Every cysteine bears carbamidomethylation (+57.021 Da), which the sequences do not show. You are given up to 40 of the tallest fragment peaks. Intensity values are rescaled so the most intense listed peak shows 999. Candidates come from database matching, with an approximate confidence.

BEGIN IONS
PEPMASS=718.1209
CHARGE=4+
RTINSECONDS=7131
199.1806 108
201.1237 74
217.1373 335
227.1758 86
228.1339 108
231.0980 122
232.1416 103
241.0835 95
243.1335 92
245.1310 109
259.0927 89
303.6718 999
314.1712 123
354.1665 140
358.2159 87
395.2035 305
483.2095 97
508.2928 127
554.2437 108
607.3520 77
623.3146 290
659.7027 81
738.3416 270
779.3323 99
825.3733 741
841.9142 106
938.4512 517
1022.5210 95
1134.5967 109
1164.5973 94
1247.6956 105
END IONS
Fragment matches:
825.37 → y7+
938.45 → y8+
395.20 → y3+
623.31 → y5+
738.34 → y6+
354.17 → b3-H2O+
508.29 → y4+
314.17 → int. LEA
231.10 → a2+
554.24 → b5-H2O+
199.18 → int. IL-CO
232.14 → y2+
483.21 → b4-H2O+
241.08 → b2-H2O+
243.13 → int. EL
259.09 → b2+
227.18 → int. IL
201.12 → int. LS
Peptide: EELEAIGNWAVKHDILILSDDIYGR
Chance of being right: 90%
Mods: none; Molecular formula: C129H201N33O41; Bond coverage: 8 of 24; Protein's organism: Streptococcus mutans; Measured neutral mass: 2868.454 Da; Order not shown by the fragments: L3-I17, G24-R25

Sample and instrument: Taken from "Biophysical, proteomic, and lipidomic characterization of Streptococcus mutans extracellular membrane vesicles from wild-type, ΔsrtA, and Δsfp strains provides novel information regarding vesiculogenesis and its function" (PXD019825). Organism(s): Streptococcus mutans serotype C. Recorded for this sample: material: cytoplasmic membrane; medium: Terleckyj defined medium; genotype: wild type. Peptides were produced with trypsin as the protease. Instrument | Q Exactive HF.